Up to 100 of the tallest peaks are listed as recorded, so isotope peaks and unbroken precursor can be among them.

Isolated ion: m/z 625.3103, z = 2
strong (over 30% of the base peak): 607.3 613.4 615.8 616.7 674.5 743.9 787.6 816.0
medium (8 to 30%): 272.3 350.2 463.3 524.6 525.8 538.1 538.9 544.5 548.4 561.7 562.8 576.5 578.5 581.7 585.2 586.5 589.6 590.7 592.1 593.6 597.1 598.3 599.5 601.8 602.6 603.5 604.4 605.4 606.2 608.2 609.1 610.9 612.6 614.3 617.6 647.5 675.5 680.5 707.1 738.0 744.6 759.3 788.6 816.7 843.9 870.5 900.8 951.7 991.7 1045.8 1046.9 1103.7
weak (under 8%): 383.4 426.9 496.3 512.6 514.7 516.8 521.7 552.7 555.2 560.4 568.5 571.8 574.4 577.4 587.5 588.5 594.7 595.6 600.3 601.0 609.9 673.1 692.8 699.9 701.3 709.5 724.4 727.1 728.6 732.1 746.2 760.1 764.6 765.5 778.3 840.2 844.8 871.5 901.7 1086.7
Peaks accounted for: 603.5: y5, 674.5: y6 +A, 787.6: y7 +L, 900.8: y8 +I, 524.6: y9^2 +M[+15.9949], 350.2: b3 +SDM[+15.9949], 463.3: b4 +I, 576.5: b5 +L, 647.5: b6 +A, 1103.7: b10, 1086.7: b10-NH3, 616.7: parent-H2O^2, 577.4: b5+i, 604.4: y5+i, 675.5: y6+i, 788.6: y7+i, 901.7: y8+i
Candidates:
1) SDM[+15.9949]ILANENVK (high, 99%)
PTMs: oxidation on M3
Calculated mass: 1248.6020 Da
Precursor error: +3.2 ppm
Order not shown by the fragments: S1-D2, N7-V10

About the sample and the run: Origin (species): Selaginella moellendorffii. The sample: run type: fraction series; material: green tissue; extract: native protein extract, size exclusion chromatography; fraction: SEC fraction 20. The peptides come from proteins digested with trypsin. For these measurements the instrument was Orbitrap Fusion Lumos. The fragment scans are low resolution (about ±0.5 m/z).